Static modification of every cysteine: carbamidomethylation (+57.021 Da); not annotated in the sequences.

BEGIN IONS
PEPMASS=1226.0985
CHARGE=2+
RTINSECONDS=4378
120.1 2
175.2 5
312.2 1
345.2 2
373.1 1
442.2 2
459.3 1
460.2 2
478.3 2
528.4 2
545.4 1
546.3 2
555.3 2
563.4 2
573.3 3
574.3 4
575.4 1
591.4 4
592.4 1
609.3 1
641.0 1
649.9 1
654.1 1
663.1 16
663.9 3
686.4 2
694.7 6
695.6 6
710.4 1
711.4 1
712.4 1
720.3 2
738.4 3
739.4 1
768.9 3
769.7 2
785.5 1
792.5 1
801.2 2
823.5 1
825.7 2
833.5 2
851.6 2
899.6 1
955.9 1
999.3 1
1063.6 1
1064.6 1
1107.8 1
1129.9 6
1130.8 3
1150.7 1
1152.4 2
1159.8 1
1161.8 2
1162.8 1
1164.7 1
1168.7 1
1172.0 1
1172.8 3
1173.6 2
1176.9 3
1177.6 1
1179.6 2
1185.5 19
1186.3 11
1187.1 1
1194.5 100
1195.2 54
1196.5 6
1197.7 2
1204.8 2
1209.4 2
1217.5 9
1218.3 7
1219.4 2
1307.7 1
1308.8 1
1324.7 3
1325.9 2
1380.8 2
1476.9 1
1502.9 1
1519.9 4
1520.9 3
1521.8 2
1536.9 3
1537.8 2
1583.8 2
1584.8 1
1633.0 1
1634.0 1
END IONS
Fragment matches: 175.2 [y1 +R]; 1161.8 [y21++]; 738.4 [b7]; 851.6 [b8 +L]; 1519.9 [b15]; 1583.8 [y14-NH3]; 460.2 [b5-H2O]; 573.3 [b6-H2O]; 1217.5 [precursor-H2O++]; 739.4 [b7 isotope]; 1520.9 [b15 isotope]; 1584.8 [y14-NH3 isotope]
First choice: EGGFSLFLPDTVNAAM[Oxidation]GHPYRR
Confidence: probable
Competing matches: none
PTMs: oxidation on M16
Backbone bonds with an ion: 5 of 21
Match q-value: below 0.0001
Organism: Toxoplasma gondii
Order not fixed by the main ion series: G2-F7, P9-A15, M16-R21

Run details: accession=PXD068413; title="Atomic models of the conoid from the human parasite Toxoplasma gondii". Sample species: Toxoplasma gondii. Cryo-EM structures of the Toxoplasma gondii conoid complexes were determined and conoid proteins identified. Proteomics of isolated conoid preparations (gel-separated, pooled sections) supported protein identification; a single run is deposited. The sample was digested using trypsin. MS/MS acquired on Orbitrap Eclipse. The fragment scans are low resolution (about ±0.5 m/z).